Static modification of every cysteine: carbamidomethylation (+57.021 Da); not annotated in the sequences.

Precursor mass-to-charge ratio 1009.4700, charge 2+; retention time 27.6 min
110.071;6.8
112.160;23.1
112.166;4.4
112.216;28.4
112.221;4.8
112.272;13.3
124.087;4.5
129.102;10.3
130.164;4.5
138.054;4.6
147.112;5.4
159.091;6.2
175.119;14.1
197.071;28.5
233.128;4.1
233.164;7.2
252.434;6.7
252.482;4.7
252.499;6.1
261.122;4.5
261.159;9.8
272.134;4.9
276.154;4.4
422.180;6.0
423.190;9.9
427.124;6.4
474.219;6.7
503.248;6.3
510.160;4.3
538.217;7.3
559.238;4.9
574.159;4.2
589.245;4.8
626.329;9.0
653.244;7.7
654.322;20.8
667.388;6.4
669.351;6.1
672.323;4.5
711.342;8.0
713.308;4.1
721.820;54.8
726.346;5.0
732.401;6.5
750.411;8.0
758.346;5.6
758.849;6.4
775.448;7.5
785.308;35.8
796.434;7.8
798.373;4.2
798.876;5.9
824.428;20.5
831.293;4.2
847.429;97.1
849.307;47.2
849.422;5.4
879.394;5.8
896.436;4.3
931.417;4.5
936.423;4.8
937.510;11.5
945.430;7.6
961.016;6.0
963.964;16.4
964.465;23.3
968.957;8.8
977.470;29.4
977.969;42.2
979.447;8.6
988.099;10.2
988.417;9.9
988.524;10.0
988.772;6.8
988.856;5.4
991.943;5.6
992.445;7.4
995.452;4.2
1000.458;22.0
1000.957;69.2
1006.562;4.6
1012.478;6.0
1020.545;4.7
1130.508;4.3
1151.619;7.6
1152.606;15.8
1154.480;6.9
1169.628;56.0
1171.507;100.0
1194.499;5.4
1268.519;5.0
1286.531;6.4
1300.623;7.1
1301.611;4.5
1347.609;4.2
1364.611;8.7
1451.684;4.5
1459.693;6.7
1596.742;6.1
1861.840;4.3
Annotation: 110.071 immonium H, 175.119 y1, 233.164 a2, 261.159 b2, 422.180 y3, 559.238 y4, 672.323 y5, 713.308 y11-NH3++, 721.820 y11++, 732.401 b6, 798.876 b13++, 847.429 b7, 879.394 y14++, 1000.458 p-H2O++, 1000.957 p-NH3++, 1154.480 y9-NH3, 1171.507 y9, 1268.519 y10-H2O, 1286.531 y10, 1459.693 b12, 1596.742 b13
What it could be:
  FLISDRDPQCNLHCSR (prob. 0.99)
Elemental formula: C83H132N28O27S2; Calculated monoisotopic mass: 2016.9258 Da; Precursor mass error: -0.2 ppm; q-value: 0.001; Protein: SPARC-related modular calcium-binding protein 1 (SMOC1, Q9H4F8)

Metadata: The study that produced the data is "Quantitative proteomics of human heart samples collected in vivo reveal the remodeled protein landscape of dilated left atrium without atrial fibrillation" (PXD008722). The sample was sourced from Homo sapiens. The protease here was trypsin. Recorded with HCD fragmentation (instrument: Q Exactive).